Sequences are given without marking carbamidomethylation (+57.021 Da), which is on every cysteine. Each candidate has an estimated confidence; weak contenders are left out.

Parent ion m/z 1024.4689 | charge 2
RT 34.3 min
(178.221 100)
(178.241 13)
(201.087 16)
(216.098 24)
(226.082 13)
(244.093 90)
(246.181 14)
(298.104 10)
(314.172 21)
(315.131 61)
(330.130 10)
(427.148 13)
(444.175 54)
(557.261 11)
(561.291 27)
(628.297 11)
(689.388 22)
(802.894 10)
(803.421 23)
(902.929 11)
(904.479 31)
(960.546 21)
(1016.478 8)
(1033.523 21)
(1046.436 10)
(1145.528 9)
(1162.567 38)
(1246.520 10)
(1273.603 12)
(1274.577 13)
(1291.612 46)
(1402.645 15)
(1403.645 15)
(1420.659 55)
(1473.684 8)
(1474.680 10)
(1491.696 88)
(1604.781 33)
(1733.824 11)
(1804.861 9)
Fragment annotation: 246.181: y2 +VK | 561.291: y5 +GEE | 689.388: y6 +K | 803.421: y7 +N | 904.479: y8 +T | 1033.523: y9 +E | 1162.567: y10 +E | 1291.612: y11 +E | 1420.659: y12 +E | 1491.696: y13 +A | 1604.781: y14 +L | 802.894: y14^2 | 1733.824: y15 +E | 1804.861: y16 +A | 902.929: y16^2 | 244.093: b2 +NE | 315.131: b3 +A | 444.175: b4 +E | 557.261: b5 +L | 628.297: b6 +A | 1145.528: y10-NH3 | 1273.603: y11-H2O | 1274.577: y11-NH3 | 1402.645: y12-H2O | 1403.645: y12-NH3 | 1473.684: y13-H2O | 1474.680: y13-NH3 | 226.082: b2-H2O | 298.104: b3-NH3 | 427.148: b4-NH3 | 216.098: a2 | 201.087: EA internal | 314.172: AEL internal | 330.130: EAE internal
Putative peptide: NEAELAEEEETNKGEEVK
Confidence: 99%
Not ruled out: n/a
Calculated monoisotopic mass: 2046.9229 Da
Explained intensity: 84%
Backbone bonds with an ion: 13 of 17
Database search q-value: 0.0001
Neutral mass: 2046.923 Da

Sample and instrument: Taxon: Arabidopsis thaliana. The study asks whether the Arabidopsis histone chaperone ASF1 works with the HIRA (H3.3) or CAF-1 (H3.1) deposition pathway. Immunoprecipitation-mass spectrometry of tagged ASF1A and ASF1B from inflorescences identified interacting proteins, alongside genetic, chromatin and transcriptomic analyses of asf1 mutants. Sample details: strain: Col-0; method: IP-MS, 140 min gradient, Orbitrap. Enzymatic digestion was performed using trypsin. Fragmentation technique: HCD.